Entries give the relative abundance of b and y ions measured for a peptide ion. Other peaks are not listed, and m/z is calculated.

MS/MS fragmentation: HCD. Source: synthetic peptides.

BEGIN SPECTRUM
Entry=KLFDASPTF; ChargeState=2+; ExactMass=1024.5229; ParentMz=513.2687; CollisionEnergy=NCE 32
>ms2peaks
166.086(1000) y1 / 242.186(50) b2 / 267.134(220) y2 / 331.679(10) b6++ / 364.187(330) y3 / 380.205(10) b7++ / 389.255(60) b3 / 430.729(20) b8++ / 451.219(60) y4 / 504.282(200) b4 /
575.319(160) b5 / 662.351(770) b6 / 759.404(70) b7 / 860.451(330) b8
END SPECTRUM

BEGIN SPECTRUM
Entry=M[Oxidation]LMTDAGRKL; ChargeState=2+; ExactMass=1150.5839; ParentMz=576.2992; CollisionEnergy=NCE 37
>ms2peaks
261.127(480) b2 / 392.167(130) b3 / 473.319(100) y4 / 544.357(750) y5 / 659.383(380) y6 / 760.431(770) y7 / 891.472(1000) y8 / 1004.556(170) y9
END SPECTRUM

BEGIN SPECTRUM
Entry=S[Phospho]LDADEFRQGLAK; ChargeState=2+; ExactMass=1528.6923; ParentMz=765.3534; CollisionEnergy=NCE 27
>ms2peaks
147.113(260) y1 / 218.150(300) y2 / 281.090(50) b2 / 331.234(40) y3 / 388.255(80) y4 / 396.117(90) b3 / 467.154(30) b4 / 474.767(210) y8++ / 516.314(80) y5 / 532.280(70) y9++ /
567.799(1000) y10++ / 582.181(40) b5 / 625.312(630) y11++ / 672.415(120) y6 / 681.854(620) y12++ / 819.484(200) y7 / 948.526(270) y8 / 1014.393(30) b8 / 1063.553(200) y9 / 1134.590(180) y10 /
1199.473(30) b10 / 1249.617(100) y11 / 1312.557(110) b11 / 1383.594(130) b12
END SPECTRUM

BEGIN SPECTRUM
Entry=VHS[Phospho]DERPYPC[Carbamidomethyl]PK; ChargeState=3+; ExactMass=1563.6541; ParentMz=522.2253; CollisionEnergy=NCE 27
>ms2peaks
147.113(105) y1 / 237.135(291) b2 / 244.166(163) y2 / 381.186(23) y6++ / 402.655(233) b6++ / 404.196(12) y3 / 459.237(58) y7++ / 501.249(93) y4 / 519.160(302) b4 / 523.758(1000) y8++ /
532.714(35) b8++ / 581.271(58) y9++ / 661.255(81) b10++ / 664.771(372) y10++ / 733.300(58) y11++ / 761.365(186) y6
END SPECTRUM

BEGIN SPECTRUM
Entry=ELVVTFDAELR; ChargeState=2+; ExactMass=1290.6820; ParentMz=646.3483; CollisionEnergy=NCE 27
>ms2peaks
175.119(50) y1 / 243.134(510) b2 / 288.203(60) y2 / 342.202(340) b3 / 417.246(20) y3 / 426.217(20) y7++ / 441.271(50) b4 / 475.751(30) y8++ / 488.283(110) y4 / 525.285(20) y9++ /
542.318(30) b5 / 603.310(210) y5 / 750.378(410) y6 / 851.426(1000) y7 / 950.494(740) y8 / 1049.563(290) y9
END SPECTRUM

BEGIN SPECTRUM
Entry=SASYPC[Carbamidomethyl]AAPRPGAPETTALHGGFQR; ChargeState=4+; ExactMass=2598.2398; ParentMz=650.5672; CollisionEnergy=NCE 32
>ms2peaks
159.076(237) b2 / 175.119(39) y1 / 246.108(184) b3 / 351.178(184) y6++ / 407.720(39) y7++ / 443.238(26) y8++ / 493.762(26) y9++ / 507.267(39) y4 / 544.286(39) y10++ / 564.289(263) y5 /
597.980(26) y17+++ / 621.659(39) y18+++ / 645.338(118) y19+++ / 657.333(39) y12++ / 698.681(158) y20+++ / 701.348(237) y6 / 731.032(1000) y21+++ / 769.889(26) y15++ / 785.387(66) y22+++ / 814.432(118) y7 /
885.469(39) y8 / 896.466(79) y17++ / 931.985(53) y18++ / 967.503(118) y19++ / 986.517(26) y9 / 1047.519(92) y20++ / 1087.564(26) y10 / 1096.045(79) y21++
END SPECTRUM

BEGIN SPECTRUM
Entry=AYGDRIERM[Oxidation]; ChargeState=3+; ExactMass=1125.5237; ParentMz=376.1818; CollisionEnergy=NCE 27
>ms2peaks
166.053(10) y1 / 235.108(30) b2 / 360.695(60) y5++ / 418.208(20) y6++ / 446.719(1000) y7++ / 451.197(10) y3 / 528.251(480) y8++ / 564.281(10) y4
END SPECTRUM

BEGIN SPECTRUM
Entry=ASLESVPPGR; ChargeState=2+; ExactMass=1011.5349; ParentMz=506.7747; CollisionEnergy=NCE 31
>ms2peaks
159.076(170) b2 / 175.119(130) y1 / 272.160(20) b3 / 329.193(40) y3 / 401.203(40) b4 / 426.246(1000) y4 / 488.235(10) b5 / 525.314(170) y5 / 612.346(530) y6 / 741.389(350) y7 /
854.473(50) y8 / 941.505(10) y9
END SPECTRUM

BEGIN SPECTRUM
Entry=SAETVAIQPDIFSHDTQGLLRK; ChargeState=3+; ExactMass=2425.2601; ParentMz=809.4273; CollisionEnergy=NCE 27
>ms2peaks
147.113(77) y1 / 159.076(154) b2 / 288.119(103) b3 / 389.167(128) b4 / 488.235(77) b5 / 559.272(103) b6 / 586.404(26) y5 / 651.352(51) y11++ / 707.894(103) y12++ / 765.407(51) y13++ /
800.415(77) b8 / 813.934(1000) y14++ / 815.510(77) y7 / 877.963(256) y15++ / 930.537(26) y8 / 934.505(410) y16++ / 970.023(974) y17++ / 1019.558(333) y18++ / 1067.596(51) y9 / 1070.081(179) y19++ /
1125.579(26) b11 / 1134.603(51) y20++ / 1154.628(77) y10 / 1301.696(77) y11 / 1626.860(179) y14
END SPECTRUM